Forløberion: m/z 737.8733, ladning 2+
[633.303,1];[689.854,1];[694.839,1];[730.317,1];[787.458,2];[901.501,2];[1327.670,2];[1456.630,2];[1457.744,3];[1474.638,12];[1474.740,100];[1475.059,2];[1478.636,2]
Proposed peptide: FPDDVNPVTK(hib)EK
Conf.: unlikely
Alternatives: FPDDVNPVTKEK(hib) - unlikely
The fragments leave the site open.
Measured neutral mass: 1473.732 Da
Matched peaks (best match): 1474.74 (prec+), 1327.67 (y11+), 787.46 (y6+), 901.50 (y7+)

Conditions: The sample material stems from Mus musculus. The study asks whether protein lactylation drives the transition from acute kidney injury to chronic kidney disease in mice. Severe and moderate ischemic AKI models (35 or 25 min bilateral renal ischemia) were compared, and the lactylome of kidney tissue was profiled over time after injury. Sample conditions: material: kidney. Digested with trypsin. Note that the instrument was timsTOF Pro. The software merged each recognised isotope cluster into one peak at charge 1.